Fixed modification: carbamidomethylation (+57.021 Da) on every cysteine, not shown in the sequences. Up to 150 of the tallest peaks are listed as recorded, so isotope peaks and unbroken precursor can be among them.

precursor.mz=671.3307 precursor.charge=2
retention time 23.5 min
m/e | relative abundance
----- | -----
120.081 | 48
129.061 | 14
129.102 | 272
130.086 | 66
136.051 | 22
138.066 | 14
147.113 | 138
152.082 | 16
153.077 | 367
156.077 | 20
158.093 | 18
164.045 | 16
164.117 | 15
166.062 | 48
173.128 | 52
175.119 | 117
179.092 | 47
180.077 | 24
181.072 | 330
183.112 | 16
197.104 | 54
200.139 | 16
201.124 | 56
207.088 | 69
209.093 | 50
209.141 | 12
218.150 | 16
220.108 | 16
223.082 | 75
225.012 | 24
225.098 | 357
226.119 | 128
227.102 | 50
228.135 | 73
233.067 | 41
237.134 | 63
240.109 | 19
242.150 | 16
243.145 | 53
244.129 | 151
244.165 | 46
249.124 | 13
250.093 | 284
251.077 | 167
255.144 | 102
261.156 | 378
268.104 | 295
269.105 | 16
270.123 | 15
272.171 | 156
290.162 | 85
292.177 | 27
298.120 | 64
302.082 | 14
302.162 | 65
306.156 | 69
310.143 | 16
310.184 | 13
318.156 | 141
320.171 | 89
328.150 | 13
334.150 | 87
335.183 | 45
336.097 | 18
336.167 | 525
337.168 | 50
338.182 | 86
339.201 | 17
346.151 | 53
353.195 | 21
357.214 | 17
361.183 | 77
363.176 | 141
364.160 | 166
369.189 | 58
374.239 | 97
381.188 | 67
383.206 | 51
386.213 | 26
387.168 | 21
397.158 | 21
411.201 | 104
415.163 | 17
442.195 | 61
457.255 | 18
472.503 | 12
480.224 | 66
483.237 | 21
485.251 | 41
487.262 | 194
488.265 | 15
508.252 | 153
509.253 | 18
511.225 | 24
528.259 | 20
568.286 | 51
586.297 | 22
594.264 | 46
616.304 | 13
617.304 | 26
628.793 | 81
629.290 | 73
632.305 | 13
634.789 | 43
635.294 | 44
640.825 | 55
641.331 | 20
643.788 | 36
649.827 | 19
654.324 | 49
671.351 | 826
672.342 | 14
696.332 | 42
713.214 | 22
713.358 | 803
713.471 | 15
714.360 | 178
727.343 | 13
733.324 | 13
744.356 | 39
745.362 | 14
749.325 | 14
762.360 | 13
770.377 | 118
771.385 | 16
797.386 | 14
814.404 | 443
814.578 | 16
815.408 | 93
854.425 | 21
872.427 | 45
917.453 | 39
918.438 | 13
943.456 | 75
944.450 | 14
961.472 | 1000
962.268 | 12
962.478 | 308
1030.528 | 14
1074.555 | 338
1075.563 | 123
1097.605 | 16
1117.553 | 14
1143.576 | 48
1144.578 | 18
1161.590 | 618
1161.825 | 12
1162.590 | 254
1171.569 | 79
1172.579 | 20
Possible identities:
* [+43.0058]-HSIFTPETNPR 90%
Chemical formula: C58H88N18O19
Explained intensity: 50%
Bond coverage: 10 of 10
Source protein: Plasminogen (PLG, P00747)
Location: 513-523
Measured neutral mass: 1340.647 Da
Stretches of unproven order: none
What each peak is: {"175.119": "y(1)", "272.171": "y(2)", "386.213": "y(3)", "487.262": "y(4)", "616.304": "y(5)", "713.358": "y(6)", "814.404": "y(7)", "961.472": "y(8)", "1074.555": "y(9)", "1161.590": "y(10)", "181.072": "b(1)", "268.104": "b(2)", "381.188": "b(3)", "528.259": "b(4)", "158.093": "y(1)-NH3", "255.144": "y(2)-NH3", "369.189": "y(3)-NH3", "696.332": "y(6)-NH3", "797.386": "y(7)-NH3", "943.456": "y(8)-H2O", "1143.576": "y(10)-H2O", "250.093": "b(2)-H2O", "363.176": "b(3)-H2O", "153.077": "a(1)", "240.109": "a(2)", "353.195": "a(3)", "173.128": "int(SI-CO)", "183.112": "int(SI-H2O)", "201.124": "int(SI)", "209.093": "int(PE-H2O)", "227.102": "int(PE)", "249.124": "int(FT)", "328.150": "int(TPE)", "442.195": "int(PETN)", "120.081": "imm F", "269.105": "b(2)+i", "488.265": "y(4)+i", "714.360": "y(6)+i", "815.408": "y(7)+i", "962.478": "y(8)+i", "1075.563": "y(9)+i", "1144.578": "y(10)-H2O+i", "1162.590": "y(10)+i"}

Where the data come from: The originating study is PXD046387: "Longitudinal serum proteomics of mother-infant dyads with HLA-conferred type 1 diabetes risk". The sample was prepared from Homo sapiens. Sample details: material: serum; clinical group: HLA-conferred type 1 diabetes risk. For digestion, trypsin was used. Tandem mass spectra were obtained on Q Exactive HF by means of HCD fragmentation.